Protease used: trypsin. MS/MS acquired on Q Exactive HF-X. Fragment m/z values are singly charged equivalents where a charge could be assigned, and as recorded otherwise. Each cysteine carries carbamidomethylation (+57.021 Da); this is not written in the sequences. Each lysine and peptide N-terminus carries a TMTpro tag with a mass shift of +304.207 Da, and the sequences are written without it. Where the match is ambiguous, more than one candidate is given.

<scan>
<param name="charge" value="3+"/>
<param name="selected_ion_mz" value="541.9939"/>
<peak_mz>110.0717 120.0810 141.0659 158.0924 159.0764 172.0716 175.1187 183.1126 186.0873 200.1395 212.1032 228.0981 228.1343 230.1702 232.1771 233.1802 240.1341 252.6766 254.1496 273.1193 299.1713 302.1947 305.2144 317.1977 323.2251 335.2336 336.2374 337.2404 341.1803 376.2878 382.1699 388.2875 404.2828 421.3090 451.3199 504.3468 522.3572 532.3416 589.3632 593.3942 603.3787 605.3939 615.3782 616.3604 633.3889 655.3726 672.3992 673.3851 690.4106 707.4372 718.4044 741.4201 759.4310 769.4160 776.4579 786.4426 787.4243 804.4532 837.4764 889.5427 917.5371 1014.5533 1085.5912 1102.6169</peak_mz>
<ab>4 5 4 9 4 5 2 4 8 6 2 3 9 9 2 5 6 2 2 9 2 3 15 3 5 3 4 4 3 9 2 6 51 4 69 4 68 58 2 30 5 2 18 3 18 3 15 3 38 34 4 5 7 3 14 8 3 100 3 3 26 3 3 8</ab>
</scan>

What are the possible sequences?
VQTGNINAAK
Conf.: 0.99
Other possibilities: none found

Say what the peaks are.
804.4532 -> b5; 451.3199 -> y1; 522.3572 -> y2; 532.3416 -> b2; 404.2828 -> b1; 690.4106 -> b4; 707.4372 -> y4; 593.3942 -> y3; 917.5371 -> b6; 615.3782 -> b3-H2O; 633.3889 -> b3; 672.3992 -> b4-H2O; 305.2144 -> cleaved tag; 776.4579 -> a5; 376.2878 -> a1; 273.1193 -> int. TGN; 228.1343 -> int. NI; 158.0924 -> int. NA-CO; 786.4426 -> b5-H2O; 1102.6169 -> b8; 186.0873 -> int. NA; 200.1395 -> int. NI-CO; 172.0716 -> int. GN; 159.0764 -> int. TG; 504.3468 -> a2; 141.0659 -> int. TG-H2O; 673.3851 -> b4-NH3; 889.5427 -> a6; 616.3604 -> b3-NH3; 1085.5912 -> b8-NH3; 1014.5533 -> b7-NH3; 787.4243 -> b5-NH3; 605.3939 -> a3; 299.1713 -> int. INA

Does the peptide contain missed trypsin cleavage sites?
The peptide contains none.